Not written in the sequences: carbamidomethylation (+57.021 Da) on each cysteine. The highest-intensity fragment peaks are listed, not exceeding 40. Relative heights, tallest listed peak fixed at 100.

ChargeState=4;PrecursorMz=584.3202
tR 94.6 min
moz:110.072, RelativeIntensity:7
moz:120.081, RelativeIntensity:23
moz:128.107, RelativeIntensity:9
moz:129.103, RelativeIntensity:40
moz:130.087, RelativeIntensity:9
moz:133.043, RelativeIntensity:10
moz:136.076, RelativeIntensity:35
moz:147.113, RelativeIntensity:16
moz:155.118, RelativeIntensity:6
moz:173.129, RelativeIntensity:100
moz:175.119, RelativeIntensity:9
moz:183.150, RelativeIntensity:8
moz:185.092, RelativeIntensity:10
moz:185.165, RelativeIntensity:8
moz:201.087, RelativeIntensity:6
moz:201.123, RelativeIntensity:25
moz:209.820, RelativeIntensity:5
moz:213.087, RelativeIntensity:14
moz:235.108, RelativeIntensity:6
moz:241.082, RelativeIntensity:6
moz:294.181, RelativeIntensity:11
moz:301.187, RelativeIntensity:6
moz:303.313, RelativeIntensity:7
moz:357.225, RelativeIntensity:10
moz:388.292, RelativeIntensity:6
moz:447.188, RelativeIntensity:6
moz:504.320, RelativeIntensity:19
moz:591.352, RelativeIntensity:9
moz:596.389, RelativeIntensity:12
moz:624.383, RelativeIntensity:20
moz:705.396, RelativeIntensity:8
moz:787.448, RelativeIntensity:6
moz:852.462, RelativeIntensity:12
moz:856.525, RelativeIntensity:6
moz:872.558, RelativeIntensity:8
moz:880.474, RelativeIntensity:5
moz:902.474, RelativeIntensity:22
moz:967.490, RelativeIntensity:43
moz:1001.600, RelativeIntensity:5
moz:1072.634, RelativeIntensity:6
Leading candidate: SLRVPAYDLCSAESANLVLKK
Estimated confidence: confident
Alternative assignments: n/a
Mods: only the fixed ones | Calculated monoisotopic mass: 2333.2413 Da | Precursor error: +4.4 ppm | Bond coverage: 10 of 20 | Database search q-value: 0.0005 | Protein match: von Willebrand factor A domain-containing protein 5A (Vwa5a, Q99KC8) | Location: 636-656
Interpreted peaks: 129.103 y1-H2O, 130.087 y1-NH3, 133.043 immonium C(cam), 136.076 immonium Y, 147.113 y1, 173.129 a2, 201.087 internal AE, 201.123 b2, 235.108 internal AY, 357.225 b3, 388.292 y3, 447.188 internal PAYD, 596.389 a6, 624.383 b6, 787.448 b7, 872.558 y8, 902.474 b8, 1001.600 y9, 1072.634 y10
Apparently also in the isolation window: TVDFNSPIFK (2+), giving 294.181 y2, 504.320 y4, 591.352 y5, 705.396 y6, 852.462 y7, 967.490 y8

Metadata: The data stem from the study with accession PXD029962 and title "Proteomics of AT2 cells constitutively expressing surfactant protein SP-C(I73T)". The specimen is from Mus musculus. Protease: trypsin. Measured on Q Exactive HF (HCD).